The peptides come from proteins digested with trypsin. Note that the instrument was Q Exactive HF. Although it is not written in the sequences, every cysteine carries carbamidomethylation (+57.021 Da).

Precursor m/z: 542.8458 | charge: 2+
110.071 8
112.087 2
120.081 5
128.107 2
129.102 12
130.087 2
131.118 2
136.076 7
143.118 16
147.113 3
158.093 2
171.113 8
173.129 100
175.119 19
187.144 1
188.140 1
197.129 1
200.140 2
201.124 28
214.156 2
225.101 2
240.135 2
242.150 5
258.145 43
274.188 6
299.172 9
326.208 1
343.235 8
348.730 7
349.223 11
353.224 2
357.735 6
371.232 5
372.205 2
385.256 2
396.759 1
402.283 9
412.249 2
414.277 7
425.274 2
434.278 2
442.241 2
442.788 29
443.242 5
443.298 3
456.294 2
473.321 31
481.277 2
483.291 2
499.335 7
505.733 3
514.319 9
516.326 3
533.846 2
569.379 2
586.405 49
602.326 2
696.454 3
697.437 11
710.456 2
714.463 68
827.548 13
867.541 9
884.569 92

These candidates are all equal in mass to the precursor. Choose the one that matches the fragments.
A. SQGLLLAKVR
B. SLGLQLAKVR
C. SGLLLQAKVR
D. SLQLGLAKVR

It is B, SLGLQLAKVR. The number of matched b and y ions is 6 for A, 15 for B, 11 for C and 9 for D.

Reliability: high, 99%
Identified fragments: 175.119 -> y(1), 274.188 -> y(2), 402.283 -> y(3), 473.321 -> y(4), 586.405 -> y(5), 714.463 -> y(6), 357.735 -> y(6) 2+, 827.548 -> y(7), 414.277 -> y(7) 2+, 884.569 -> y(8), 442.788 -> y(8) 2+, 499.335 -> y(9) 2+, 201.124 -> b(2), 258.145 -> b(3), 371.232 -> b(4), 158.093 -> y(1)-NH3, 385.256 -> y(3)-NH3, 456.294 -> y(4)-NH3, 569.379 -> y(5)-NH3, 697.437 -> y(6)-NH3, 349.223 -> y(6)-NH3 2+, 867.541 -> y(8)-NH3, 434.278 -> y(8)-NH3 2+, 240.135 -> b(3)-H2O, 481.277 -> b(5)-H2O, 173.129 -> a(2), 343.235 -> a(4), 533.846 -> precursor-H2O 2+, 143.118 -> internal-LG-CO, 171.113 -> internal-LG, 200.140 -> internal-AK, 214.156 -> internal-LQ-CO, 242.150 -> internal-LQ, 299.172 -> internal-GLQ, 112.087 -> R-NH3 immonium